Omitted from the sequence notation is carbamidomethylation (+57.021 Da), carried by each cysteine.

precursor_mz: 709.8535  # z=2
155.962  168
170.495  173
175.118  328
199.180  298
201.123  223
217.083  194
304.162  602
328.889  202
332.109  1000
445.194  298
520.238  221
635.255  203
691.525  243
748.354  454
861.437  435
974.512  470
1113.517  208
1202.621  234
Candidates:
1. TDDILLIDTDER, confident, 99%
Modified residues: none; Elemental formula: C59H99N15O25; Monoisotopic mass: 1417.6937 Da; Intensity explained: 75%; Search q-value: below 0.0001; Protein's organism: Mycobacterium tuberculosis; Precursor neutral mass: 1417.692 Da
Fragment matches: 175.118 -> y1+, 304.162 -> y2+, 520.238 -> y4+, 635.255 -> y5+, 748.354 -> y6+, 861.437 -> y7+, 974.512 -> y8+, 1202.621 -> y10+, 217.083 -> b2+, 332.109 -> b3+, 445.194 -> b4+

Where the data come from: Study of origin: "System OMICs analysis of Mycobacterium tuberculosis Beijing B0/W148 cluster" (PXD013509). The specimen is from Mycobacterium tuberculosis. The sample: material: cells; medium: Middlebrook 7H9 with OADC; extract: whole-cell lysate, in-gel trypsin digest. Proteins were cut into peptides with trypsin. Analysis was carried out on Q Exactive.